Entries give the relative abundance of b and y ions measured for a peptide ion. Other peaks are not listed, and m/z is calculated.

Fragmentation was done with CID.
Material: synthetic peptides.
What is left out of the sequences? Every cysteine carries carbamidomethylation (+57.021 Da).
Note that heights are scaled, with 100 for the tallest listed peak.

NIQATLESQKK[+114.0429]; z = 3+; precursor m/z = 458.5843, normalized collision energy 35
228.13;20 = b2
261.16;3 = y1
302.67;6 = y4(2+)
356.19;7 = b3
367.20;3 = y5(2+)
389.25;3 = y2
423.74;8 = y6(2+)
427.23;5 = b4
474.26;5 = y7(2+)
509.78;31 = y8(2+)
517.31;6 = y3
528.28;4 = b5
557.30;4 = b10(2+)
573.81;100 = y9(2+)
604.34;14 = y4
630.35;25 = y10(2+)
641.36;2 = b6
733.38;4 = y5
770.40;2 = b7
846.47;1 = y6

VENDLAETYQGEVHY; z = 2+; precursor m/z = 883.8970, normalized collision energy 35
319.14;10 = y2
343.16;13 = b3
418.21;10 = y3
458.19;10 = b4
547.25;6 = y4
571.27;23 = b5
598.76;4 = y10(2+)
604.27;55 = y5
642.31;21 = b6
655.31;8 = y11(2+)
712.82;2 = y12(2+)
732.33;23 = y6
769.84;19 = y13(2+)
771.35;21 = b7
793.36;30 = b14(2+)
834.36;3 = y14(2+)
872.40;10 = b8
895.39;54 = y7
996.44;87 = y8
1035.46;14 = b9
1125.48;97 = y9
1163.52;29 = b10
1196.52;100 = y10
1220.54;8 = b11
1309.61;14 = y11
1349.59;8 = b12
1424.63;6 = y12
1448.65;9 = b13
1538.68;5 = y13

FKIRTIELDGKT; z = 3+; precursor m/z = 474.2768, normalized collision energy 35
248.16;2 = y2
267.15;2 = y5(2+)
273.18;1 = b4(2+)
276.17;16 = b2
305.18;22 = y3
323.71;2 = b5(2+)
331.67;5 = y6(2+)
380.25;25 = b6(2+)
388.21;3 = y7(2+)
389.25;6 = b3
420.21;12 = y4
438.74;11 = y8(2+)
444.77;16 = b7(2+)
501.31;15 = b8(2+)
516.79;13 = y9(2+)
533.29;16 = y5
545.36;5 = b4
558.82;57 = b9(2+)
573.33;100 = y10(2+)
587.33;27 = b10(2+)
637.38;28 = y11(2+)
646.40;5 = b5
651.38;82 = b11(2+)
662.34;11 = y6
759.49;5 = b6
775.42;2 = y7
888.53;4 = b7
1001.61;2 = b8
1116.64;2 = b9
1173.66;3 = b10

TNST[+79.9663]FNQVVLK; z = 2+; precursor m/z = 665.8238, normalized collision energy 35
216.10;13 = b2
260.20;25 = y2
293.70;3 = y5(2+)
303.13;4 = b3
350.72;4 = y6(2+)
359.27;37 = y3
424.26;5 = y7(2+)
458.33;27 = y4
484.14;5 = b4
514.76;19 = y8(2+)
558.28;6 = y9(2+)
586.39;100 = y5
615.30;11 = y10(2+)
631.21;22 = b5
700.44;67 = y6
745.26;3 = b6
847.50;32 = y7
873.31;6 = b7
972.38;5 = b8
1028.52;9 = y8
1071.45;18 = b9
1115.55;31 = y9
1184.53;26 = b10

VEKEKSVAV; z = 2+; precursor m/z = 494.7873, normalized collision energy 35
189.12;16 = y2
229.12;32 = b2
288.19;1 = y3
357.21;5 = b3
375.22;2 = y4
380.73;85 = y7(2+)
400.73;8 = b7(2+)
436.25;100 = b8(2+)
445.25;43 = y8(2+)
486.26;40 = b4
503.32;11 = y5
614.35;14 = b5
632.36;36 = y6
701.38;5 = b6
760.46;71 = y7
800.45;26 = b7
871.49;15 = b8
889.50;7 = y8

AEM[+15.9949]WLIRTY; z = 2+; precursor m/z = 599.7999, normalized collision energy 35
182.08;5 = y1
201.09;2 = b2
283.13;27 = y2
348.12;13 = b3
439.23;100 = y3
458.74;19 = b7(2+)
499.76;35 = y7(2+)
509.26;89 = b8(2+)
534.20;15 = b4
552.31;61 = y4
564.28;5 = y8(2+)
647.29;42 = b5
665.40;24 = y5
760.37;61 = b6
851.48;35 = y6
916.47;57 = b7
998.51;10 = y7
1017.52;13 = b8

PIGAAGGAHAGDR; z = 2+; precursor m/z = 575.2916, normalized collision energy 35
175.12;4 = y1
211.14;7 = b2
268.17;16 = b3
339.20;16 = b4
347.17;11 = y3
370.68;4 = y8(2+)
406.19;7 = y9(2+)
410.24;16 = b5
418.20;14 = y4
441.71;3 = y10(2+)
467.26;5 = b6
470.22;100 = y11(2+)
524.28;2 = b7
526.77;26 = y12(2+)
555.26;21 = y5
595.32;6 = b8
626.30;8 = y6
683.32;20 = y7
732.38;11 = b9
740.34;71 = y8
803.42;10 = b10
811.38;48 = y9
882.42;9 = y10
939.44;63 = y11
975.46;17 = b12
1052.52;2 = y12

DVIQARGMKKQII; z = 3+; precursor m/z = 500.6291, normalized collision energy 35
215.10;5 = b2
436.23;1 = b8(2+)
456.25;1 = b4
487.30;1 = y8(2+)
522.82;4 = y9(2+)
564.32;2 = b10(2+)
586.85;13 = y10(2+)
628.35;3 = b11(2+)
629.43;1 = y5
643.39;100 = y11(2+)
684.89;11 = b12(2+)

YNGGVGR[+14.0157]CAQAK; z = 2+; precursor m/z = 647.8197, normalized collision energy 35
218.15;14 = y2
278.11;18 = b2
335.14;10 = b3
346.21;12 = y3
374.20;2 = y6(2+)
392.16;7 = b4
402.71;13 = y7(2+)
417.25;8 = y4
439.70;3 = b8(2+)
452.25;6 = y8(2+)
475.22;7 = b9(2+)
480.76;22 = y9(2+)
491.22;13 = b5
509.27;86 = y10(2+)
539.25;16 = b10(2+)
548.25;10 = b6
566.29;76 = y11(2+)
574.77;21 = b11(2+)
577.28;20 = y5
718.36;13 = b7
747.39;11 = y6
804.41;73 = y7
878.39;7 = b8
903.48;9 = y8
949.43;39 = b9
960.50;15 = y9
1017.53;29 = y10
1077.49;100 = b10
1131.57;13 = y11
1148.53;89 = b11

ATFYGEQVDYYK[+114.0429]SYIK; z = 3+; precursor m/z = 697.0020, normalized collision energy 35
260.20;1 = y2
320.16;3 = b3
376.72;3 = y5(2+)
423.26;3 = y3
458.25;6 = y6(2+)
483.22;7 = b4
510.29;10 = y4
540.25;19 = b5
597.30;9 = y8(2+)
646.83;9 = y9(2+)
669.29;4 = b6
710.86;4 = y10(2+)
752.43;9 = y5
775.38;10 = y11(2+)
790.36;1 = b12(2+)
797.35;1 = b7
803.89;73 = y12(2+)
885.42;61 = y13(2+)
896.41;3 = b8
915.49;7 = y6
958.96;100 = y14(2+)
1009.48;4 = y15(2+)
1011.44;3 = b9
1078.56;4 = y7
1193.58;4 = y8

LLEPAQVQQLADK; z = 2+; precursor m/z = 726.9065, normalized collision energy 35
227.18;7 = b2
262.14;3 = y2
333.18;4 = y3
356.22;12 = b3
446.26;4 = y4
465.26;2 = y8(2+)
500.77;2 = y9(2+)
524.31;3 = b5
549.30;100 = y10(2+)
574.32;6 = y5
613.82;36 = y11(2+)
652.37;5 = b6
670.36;3 = y12(2+)
702.38;15 = y6
751.43;5 = b7
801.45;11 = y7
879.49;2 = b8
929.51;6 = y8
1000.54;3 = y9
1007.55;2 = b9
1097.59;86 = y10
1120.64;3 = b10
1191.67;3 = b11
1226.64;9 = y11
1306.70;2 = b12

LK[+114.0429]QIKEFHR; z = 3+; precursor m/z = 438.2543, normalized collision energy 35
156.59;2 = y2(2+)
175.12;14 = y1
230.13;5 = y3(2+)
242.65;3 = b3(2+)
294.65;4 = y4(2+)
299.19;3 = b4(2+)
312.18;11 = y2
356.23;7 = b2
358.70;23 = y5(2+)
363.24;4 = b5(2+)
415.24;11 = y6(2+)
427.76;9 = b6(2+)
459.25;27 = y3
479.27;20 = y7(2+)
484.29;9 = b3
501.29;5 = b7(2+)
569.82;15 = b8(2+)
588.29;43 = y4
597.37;18 = b4
600.34;100 = y8(2+)
716.38;4 = y5
725.47;3 = b5

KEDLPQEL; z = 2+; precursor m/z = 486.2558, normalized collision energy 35
243.63;32 = b4(2+)
258.14;36 = b2
261.14;17 = y2
356.19;12 = b6(2+)
373.17;8 = b3
389.20;7 = y3
420.71;100 = b7(2+)
583.31;8 = b5
599.34;6 = y5
711.37;76 = b6
714.37;3 = y6
840.41;83 = b7

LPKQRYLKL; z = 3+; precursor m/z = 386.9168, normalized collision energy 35
132.10;1 = y1
211.14;2 = b2
410.76;2 = y6(2+)
450.28;2 = b7(2+)
467.30;1 = b4
474.80;12 = y7(2+)
514.32;9 = b8(2+)
523.33;100 = y8(2+)